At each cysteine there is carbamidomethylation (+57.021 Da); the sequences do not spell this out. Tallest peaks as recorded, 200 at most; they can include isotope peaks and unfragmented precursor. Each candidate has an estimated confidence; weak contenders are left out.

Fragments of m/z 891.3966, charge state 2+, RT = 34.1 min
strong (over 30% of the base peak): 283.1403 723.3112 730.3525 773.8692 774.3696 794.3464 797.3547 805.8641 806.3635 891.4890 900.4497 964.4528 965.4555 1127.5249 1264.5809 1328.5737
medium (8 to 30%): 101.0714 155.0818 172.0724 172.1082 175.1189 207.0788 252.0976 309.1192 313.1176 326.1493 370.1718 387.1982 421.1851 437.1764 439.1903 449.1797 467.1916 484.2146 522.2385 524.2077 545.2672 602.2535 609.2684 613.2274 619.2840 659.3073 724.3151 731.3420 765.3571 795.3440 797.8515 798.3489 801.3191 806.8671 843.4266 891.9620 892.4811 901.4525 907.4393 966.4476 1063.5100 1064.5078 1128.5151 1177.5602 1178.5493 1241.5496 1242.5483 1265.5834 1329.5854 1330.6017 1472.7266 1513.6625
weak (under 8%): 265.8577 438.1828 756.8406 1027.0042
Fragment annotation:
immonium Q	101.0714
int PG	155.0818
b2	172.0724
y1	175.1189
b3-NH3	252.0976
int PGQ	283.1403
b4-NH3	309.1192
b4	326.1493
int PGQS	370.1718
y3-CH4SO	387.1982
b5-NH3	437.1764
int PGQSN	484.2146
y4	522.2385
b6-NH3	524.2077
y5-CH4SO	545.2672
y5	609.2684
y6-CH4SO	659.3073
y6	723.3112
y6 isotope	724.3151
y7-CH4SO	730.3525
y15-CH4SO^2	773.8692
y15-CH4SO^2 isotope	774.3696
y7	794.3464
y7 isotope	795.3440
y15-NH3^2	797.3547
y15-NH3^2 isotope	797.8515
y15-NH3^2 2nd isotope	798.3489
b8-NH3	801.3191
y15^2	805.8641
y15^2 isotope	806.3635
y15^2 2nd isotope	806.8671
y9-CH4SO	900.4497
y9-CH4SO isotope	901.4525
y8	907.4393
y9	964.4528
y9 isotope	965.4555
y10	1127.5249
y11-CH4SO	1177.5602
y11	1241.5496
y11 isotope	1242.5483
y12	1328.5737
y12 isotope	1329.5854
y14	1513.6625
Suggested sequence: GNPGQSNYGLANSAM[Oxidation]ER 99%
Precursor mass error: -0.7 ppm
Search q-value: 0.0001
Measured neutral mass: 1780.779 Da

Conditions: The digesting enzyme was trypsin. Which instrument and fragmentation? Q Exactive and HCD.